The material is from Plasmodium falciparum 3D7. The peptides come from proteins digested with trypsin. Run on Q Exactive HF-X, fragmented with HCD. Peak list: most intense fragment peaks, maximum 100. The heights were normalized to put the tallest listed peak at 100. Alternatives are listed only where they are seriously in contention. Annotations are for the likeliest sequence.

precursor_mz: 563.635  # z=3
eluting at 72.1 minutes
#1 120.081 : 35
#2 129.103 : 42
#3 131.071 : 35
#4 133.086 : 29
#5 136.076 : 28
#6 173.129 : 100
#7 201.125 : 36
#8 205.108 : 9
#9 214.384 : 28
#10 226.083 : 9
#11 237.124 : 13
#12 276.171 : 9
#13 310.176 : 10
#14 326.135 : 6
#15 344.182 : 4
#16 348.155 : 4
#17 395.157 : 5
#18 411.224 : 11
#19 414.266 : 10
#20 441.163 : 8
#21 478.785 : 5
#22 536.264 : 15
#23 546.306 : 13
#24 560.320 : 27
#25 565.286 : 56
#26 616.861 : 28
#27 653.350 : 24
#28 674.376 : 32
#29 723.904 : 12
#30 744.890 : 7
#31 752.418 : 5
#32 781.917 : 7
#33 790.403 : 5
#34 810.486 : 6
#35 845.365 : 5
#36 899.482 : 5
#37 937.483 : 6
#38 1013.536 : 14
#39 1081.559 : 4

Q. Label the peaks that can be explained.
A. 310.176 is y2, 411.224 is y3, 653.350 is y5, 752.418 is y6, 899.482 is y7, 1013.536 is y8, 744.890 is y12^2, 201.125 is b2, 790.403 is b7, 937.483 is b8, 129.103 is y1-18, 173.129 is a2, 276.171 is internal FK, 344.182 is internal LET, 348.155 is internal EAF, 120.081 is immonium F, 136.076 is immonium Y

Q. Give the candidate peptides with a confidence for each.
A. SLEAFKNFVLETYK (confidence 99%)

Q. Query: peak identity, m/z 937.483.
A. That's b8 at m/z 937.483, in other words the first 8 residues (SLEAFKNF), charge 1+.